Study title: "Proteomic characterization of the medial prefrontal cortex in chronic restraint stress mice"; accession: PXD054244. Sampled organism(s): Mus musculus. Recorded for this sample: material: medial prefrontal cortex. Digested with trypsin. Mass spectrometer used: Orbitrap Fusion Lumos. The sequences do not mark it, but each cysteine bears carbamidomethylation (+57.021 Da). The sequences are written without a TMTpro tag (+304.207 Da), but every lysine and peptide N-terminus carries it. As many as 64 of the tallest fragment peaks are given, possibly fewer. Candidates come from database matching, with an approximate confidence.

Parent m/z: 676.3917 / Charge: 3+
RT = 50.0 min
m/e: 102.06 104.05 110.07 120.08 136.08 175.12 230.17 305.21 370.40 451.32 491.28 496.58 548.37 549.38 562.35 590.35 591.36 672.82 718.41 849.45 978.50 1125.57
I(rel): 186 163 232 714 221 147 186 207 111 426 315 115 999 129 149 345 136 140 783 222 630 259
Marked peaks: 451.32 (y1 +K), 548.37 (y2 +P), 491.28 (b2 +GE), 590.35 (b3 +V), 718.41 (b4 +Q), 849.45 (b5 +M), 978.50 (b6 +E), 1125.57 (b7 +F), 562.35 (a3), 102.06 (Imm-E), 104.05 (Imm-M), 120.08 (Imm-F), 305.21 (tag ion)
Matches:
- GEVQMEFIQLPK (prob. 99%)
Molecular formula: C80[13C]14H153N17[15N]4O25S; Calculated mass: 2026.1418 Da; Bonds covered: 8 of 11; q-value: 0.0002; Source protein: Microtubule-associated protein 2 (Map2, P20357); Residues: 1196-1207; Organism: Mus musculus; Precursor neutral mass: 2026.153 Da